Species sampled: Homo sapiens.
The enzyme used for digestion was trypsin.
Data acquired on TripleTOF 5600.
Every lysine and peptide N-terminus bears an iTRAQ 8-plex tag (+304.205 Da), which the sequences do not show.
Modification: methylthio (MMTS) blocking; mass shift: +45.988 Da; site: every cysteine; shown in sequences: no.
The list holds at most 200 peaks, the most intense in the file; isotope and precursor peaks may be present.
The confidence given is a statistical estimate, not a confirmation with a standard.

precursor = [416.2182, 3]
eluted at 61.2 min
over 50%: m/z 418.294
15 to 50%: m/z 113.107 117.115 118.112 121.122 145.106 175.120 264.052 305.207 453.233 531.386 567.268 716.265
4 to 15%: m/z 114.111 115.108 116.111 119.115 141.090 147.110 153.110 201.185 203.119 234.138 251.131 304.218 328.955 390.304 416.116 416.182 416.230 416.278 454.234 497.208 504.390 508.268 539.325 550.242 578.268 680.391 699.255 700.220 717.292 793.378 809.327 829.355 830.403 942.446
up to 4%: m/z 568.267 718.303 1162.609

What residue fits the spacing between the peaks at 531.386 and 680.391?
For a gap of 149.005, the match is cysteine (C) with methylthio (MMTS) blocking, with residue mass 148.997.

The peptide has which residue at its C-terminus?
Arginine, i.e. R.

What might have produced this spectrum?
LLCNFMR
Chance of being right: 99%

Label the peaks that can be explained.
* 418.294 = b1
* 175.120 = y1
* 716.265 = y5
* 567.268 = y4
* 113.107 = tag reporter
* 531.386 = b2
* 453.233 = y3
* 117.115 = tag reporter
* 121.122 = tag reporter
* 118.112 = tag reporter
* 115.108 = tag reporter
* 829.355 = y6
* 116.111 = tag reporter
* 114.111 = tag reporter
* 390.304 = a1
* 699.255 = y5-NH3
* 119.115 = tag reporter
* 454.234 = y3 isotope
* 550.242 = y4-NH3
* 680.391 = b3
* 568.267 = y4 isotope

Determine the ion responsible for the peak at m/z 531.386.
For m/z 531.386, the assignment is b2: the first 2 residues (LL), charge 1+.

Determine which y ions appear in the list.
y1, y3, y4, y5 and y6.

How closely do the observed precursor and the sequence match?
m/z calculated: 416.2186. Resulting error: -0.9 ppm.